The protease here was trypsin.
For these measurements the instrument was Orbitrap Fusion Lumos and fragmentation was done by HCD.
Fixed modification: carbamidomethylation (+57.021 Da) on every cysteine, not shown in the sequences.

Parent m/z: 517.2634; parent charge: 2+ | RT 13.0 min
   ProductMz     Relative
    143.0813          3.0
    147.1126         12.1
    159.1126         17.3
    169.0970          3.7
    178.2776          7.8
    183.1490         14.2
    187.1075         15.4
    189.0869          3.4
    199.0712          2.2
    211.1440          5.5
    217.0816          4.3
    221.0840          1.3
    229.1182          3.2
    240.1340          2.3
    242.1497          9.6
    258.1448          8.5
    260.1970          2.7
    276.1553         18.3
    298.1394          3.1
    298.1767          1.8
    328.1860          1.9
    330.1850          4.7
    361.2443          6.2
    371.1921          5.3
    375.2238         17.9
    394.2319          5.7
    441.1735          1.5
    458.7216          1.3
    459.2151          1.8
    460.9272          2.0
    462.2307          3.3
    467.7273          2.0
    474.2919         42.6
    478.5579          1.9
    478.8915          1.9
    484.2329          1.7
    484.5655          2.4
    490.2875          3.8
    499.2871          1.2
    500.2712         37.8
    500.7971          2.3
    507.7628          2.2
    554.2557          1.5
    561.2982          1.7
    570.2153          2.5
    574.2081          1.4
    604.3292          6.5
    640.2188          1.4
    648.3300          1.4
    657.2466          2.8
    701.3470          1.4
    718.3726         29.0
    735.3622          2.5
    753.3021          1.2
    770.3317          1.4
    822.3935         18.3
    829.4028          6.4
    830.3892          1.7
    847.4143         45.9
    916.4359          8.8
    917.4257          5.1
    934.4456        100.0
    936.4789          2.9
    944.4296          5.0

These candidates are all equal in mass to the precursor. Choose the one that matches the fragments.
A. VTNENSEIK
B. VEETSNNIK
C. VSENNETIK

It is C, VSENNETIK. Matched ions (b and y): 4 for A, 6 for B and 10 for C.

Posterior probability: 99%
Annotated peaks:
mz,ion
147.11,y1
159.11,a2
169.10,b2-18
187.11,b2
189.09,internal SE-28
199.07,internal SE-18
217.08,internal SE
260.20,y2
298.14,b3-18
361.24,y3
458.72,y8-18(2+)
459.22,y8-17(2+)
467.73,y8(2+)
490.29,y4
604.33,y5
701.35,y6-17
718.37,y6
829.40,y7-18
830.39,y7-17
847.41,y7
916.44,y8-18
917.43,y8-17
934.45,y8